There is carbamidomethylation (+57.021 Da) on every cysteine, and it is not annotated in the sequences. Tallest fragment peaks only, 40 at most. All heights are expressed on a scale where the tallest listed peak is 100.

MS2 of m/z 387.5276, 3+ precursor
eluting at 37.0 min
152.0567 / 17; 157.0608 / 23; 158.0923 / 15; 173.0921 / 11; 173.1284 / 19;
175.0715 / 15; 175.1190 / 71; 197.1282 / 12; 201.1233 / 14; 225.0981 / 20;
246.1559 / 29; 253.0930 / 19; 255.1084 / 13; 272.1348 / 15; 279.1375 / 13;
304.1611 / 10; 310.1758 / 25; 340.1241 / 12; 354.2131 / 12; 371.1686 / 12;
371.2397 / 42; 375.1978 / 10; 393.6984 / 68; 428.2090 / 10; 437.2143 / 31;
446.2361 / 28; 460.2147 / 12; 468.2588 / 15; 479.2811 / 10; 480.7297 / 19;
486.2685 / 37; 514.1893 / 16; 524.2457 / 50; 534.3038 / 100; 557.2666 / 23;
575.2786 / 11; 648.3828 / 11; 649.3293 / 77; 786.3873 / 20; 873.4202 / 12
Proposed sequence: LSSSHDYPVR
Assignment confidence: firm
Close rivals: -
Modifications: none | Formula: C50H77N15O17 | Theoretical neutral mass: 1159.5622 Da | Precursor mass error: -1.0 ppm | Explained intensity: 67% | Backbone bonds with an ion: 8 of 9 | Organism: Ruegeria pomeroyi | Precursor neutral mass: 1159.561 Da | Order not fixed by the main ion series: P8-V9
Peaks accounted for: 157.0608 = int SS-H2O, 158.0923 = y_1-NH3, 173.1284 = a_2, 175.0715 = int SS, 175.1190 = y_1, 197.1282 = int PV, 201.1233 = b_2, 225.0981 = int SH, 253.0930 = int HD, 340.1241 = int SHD, 354.2131 = y_3-NH3, 371.2397 = y_3, 393.6984 = y_6(2+), 428.2090 = y_7-H2O(2+), 437.2143 = y_7(2+), 480.7297 = y_8(2+), 524.2457 = y_9(2+), 534.3038 = y_4, 649.3293 = y_5, 786.3873 = y_6, 873.4202 = y_7

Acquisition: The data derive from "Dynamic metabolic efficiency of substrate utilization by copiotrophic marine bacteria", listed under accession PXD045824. Species listed for the study: Alteromonas macleodii and Ruegeria pomeroyi DSS-3. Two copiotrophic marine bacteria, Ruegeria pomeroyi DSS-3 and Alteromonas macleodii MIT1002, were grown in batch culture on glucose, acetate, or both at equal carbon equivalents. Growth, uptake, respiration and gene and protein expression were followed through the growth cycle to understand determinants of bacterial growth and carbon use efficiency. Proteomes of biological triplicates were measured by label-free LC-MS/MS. Sample conditions: strain: DSS-3; material: cells; medium: glucose + acetate. enzyme=trypsin. Acquisition was done on Orbitrap Fusion.